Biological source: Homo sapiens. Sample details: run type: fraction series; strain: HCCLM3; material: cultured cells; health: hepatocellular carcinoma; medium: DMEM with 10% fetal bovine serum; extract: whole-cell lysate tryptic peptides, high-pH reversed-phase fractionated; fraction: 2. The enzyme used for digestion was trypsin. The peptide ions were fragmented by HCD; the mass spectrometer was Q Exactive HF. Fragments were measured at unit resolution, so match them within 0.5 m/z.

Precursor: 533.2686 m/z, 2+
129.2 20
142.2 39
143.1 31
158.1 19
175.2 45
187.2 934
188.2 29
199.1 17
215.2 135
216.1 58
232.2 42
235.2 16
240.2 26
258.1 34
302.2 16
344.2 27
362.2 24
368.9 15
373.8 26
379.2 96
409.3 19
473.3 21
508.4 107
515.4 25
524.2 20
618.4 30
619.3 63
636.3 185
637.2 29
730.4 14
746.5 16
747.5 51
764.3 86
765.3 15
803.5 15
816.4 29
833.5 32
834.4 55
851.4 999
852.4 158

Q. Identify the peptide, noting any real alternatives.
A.
1. EGATAKFEGR - 98%

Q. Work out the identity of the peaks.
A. 175.2 y1, 187.2 b2, 215.2 y2-NH3, 232.2 y2, 240.2 b3-H2O, 258.1 b3, 344.2 y3-NH3, 508.4 y4, 524.2 prec-H2O^2+, 618.4 y5-H2O, 619.3 y5-NH3, 636.3 y5, 637.2 y5 iso1, 816.4 b8-H2O, 834.4 b8

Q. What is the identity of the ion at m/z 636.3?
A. The identity of the m/z 636.3 peak is y5: the last 5 residues (KFEGR), charge 1+.

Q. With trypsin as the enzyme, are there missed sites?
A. 1, namely after K6.

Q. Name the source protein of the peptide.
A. Myosin light chain kinase, smooth muscle (MYLK, Q15746), residues 46 to 55.

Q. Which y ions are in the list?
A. y1, y2, y4 and y5.